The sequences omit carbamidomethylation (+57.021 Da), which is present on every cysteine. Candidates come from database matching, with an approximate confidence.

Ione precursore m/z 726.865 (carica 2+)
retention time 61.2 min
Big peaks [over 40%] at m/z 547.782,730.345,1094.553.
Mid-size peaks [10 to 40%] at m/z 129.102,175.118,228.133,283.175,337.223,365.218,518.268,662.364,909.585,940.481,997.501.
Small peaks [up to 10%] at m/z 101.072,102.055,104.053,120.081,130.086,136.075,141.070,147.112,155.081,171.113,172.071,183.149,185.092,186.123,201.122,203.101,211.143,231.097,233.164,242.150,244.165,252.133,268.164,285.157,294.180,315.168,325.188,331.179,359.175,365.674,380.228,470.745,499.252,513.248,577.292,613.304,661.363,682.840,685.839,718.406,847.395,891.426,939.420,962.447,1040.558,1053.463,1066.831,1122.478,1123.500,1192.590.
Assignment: IGGMPGPLPDSQQR, probability 99%
Chemical formula: C61H101N19O20S
Matched intensity: 61%
Precursor neutral mass: 1451.715 Da
Peak assignments:
101.07 → Q immonium
104.05 → M immonium
155.08 → internal-PG
171.11 → b(2)
175.12 → y(1)
183.15 → internal-PL-CO
211.14 → internal-PL
228.13 → b(3)
252.13 → internal-PGP
268.16 → internal-GPL
331.18 → a(4)
359.18 → b(4)
365.22 → internal-PGPL
470.75 → y(8) 2+
499.25 → y(9) 2+
513.25 → b(6)
518.27 → y(4)
547.78 → y(10) 2+
613.30 → y(11) 2+
730.35 → y(6)
940.48 → y(8)
997.50 → y(9)
1094.55 → y(10)

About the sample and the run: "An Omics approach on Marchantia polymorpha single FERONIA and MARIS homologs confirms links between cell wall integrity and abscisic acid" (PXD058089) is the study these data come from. The sample was taken from Marchantia polymorpha. Conditions of this sample: run type: fraction series; material: thallus with rhizoids; pooled conditions: Tak-1, Tak-2, Mpfer-1, Mpmri-1; extract: strong cation exchange fractionation; fraction: SCX fraction 6. Digestion: trypsin. For these measurements the instrument was Q Exactive Plus and fragmentation was done by HCD.